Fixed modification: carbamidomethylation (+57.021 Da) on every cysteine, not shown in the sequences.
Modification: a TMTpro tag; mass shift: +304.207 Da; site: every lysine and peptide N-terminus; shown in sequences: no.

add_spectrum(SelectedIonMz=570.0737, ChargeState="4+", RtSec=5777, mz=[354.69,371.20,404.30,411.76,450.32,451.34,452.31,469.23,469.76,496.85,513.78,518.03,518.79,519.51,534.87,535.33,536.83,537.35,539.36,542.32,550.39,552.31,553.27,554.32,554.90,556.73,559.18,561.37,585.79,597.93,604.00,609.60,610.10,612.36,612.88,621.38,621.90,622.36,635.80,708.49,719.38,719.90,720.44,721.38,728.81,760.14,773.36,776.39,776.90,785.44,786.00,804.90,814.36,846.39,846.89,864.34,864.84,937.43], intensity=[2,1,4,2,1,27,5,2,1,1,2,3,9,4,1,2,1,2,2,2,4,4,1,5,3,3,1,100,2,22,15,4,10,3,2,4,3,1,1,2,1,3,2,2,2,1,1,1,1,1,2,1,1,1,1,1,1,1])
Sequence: VYPGTDVAYWIGTVK, 0.99
Calculated mass: 2276.2702 Da
Error: -2.0 ppm
Bond coverage: 6 of 14
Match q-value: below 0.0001
Organism: Streptomyces formicae
Residues whose order the peaks leave open: Y2-V7, Y9-I11, G12-T13
Assignments: b1 (404.30); y1 (451.34); y1 isotope (452.31); b7++ (518.79); y2 (550.39); b8++ (554.32); y8++ (621.38); y4 (708.49)

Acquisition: Origin (species): Streptomyces formicae. Sample conditions: material: whole-cell biomass; medium: SFM agar; time: 5 days growth. Digested with trypsin. Spectra were acquired by CID fragmentation; the instrument was Orbitrap Eclipse. Fragments were measured at unit resolution, so match them within 0.5 m/z.